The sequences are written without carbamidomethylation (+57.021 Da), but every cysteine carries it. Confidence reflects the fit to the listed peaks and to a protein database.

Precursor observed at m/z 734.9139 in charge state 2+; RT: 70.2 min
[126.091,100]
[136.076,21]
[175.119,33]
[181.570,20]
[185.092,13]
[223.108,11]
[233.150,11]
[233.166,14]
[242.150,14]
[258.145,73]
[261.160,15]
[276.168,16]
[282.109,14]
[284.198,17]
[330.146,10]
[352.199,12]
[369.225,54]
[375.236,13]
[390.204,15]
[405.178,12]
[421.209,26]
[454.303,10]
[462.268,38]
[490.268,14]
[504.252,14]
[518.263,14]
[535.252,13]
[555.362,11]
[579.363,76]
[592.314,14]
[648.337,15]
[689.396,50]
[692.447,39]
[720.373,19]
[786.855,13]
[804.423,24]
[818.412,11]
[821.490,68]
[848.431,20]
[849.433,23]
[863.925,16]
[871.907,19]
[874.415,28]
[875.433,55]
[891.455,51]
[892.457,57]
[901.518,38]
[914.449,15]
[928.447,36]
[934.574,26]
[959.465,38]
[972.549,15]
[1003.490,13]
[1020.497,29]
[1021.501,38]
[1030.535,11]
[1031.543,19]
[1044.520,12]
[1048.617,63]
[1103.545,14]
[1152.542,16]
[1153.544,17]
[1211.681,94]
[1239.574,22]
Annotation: y1 = 175.119, y3 = 369.225, y5 = 579.363, y6 = 692.447, y7 = 821.490, y8 = 934.574, y9 = 1048.617, y10 = 1211.681, b2 = 258.145, b3 = 421.209, b4 = 535.252, b5 = 648.337, y3-NH3 = 352.199, immonium K(ac)-NH3 = 126.091, immonium Y = 136.076
Candidate sequences:
- SK[+42.0106]YNIELPLPPR 0.98
Chemical formula: C68H109N17O19
Matched intensity: 41%

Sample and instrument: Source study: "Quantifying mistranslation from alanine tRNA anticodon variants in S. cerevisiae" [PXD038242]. Organism(s): Saccharomyces cerevisiae. Conditions of this sample: material: cells; medium: medium lacking leucine and uracil. Protease: trypsin. The instrument was Orbitrap Eclipse, and the fragmentation method was HCD.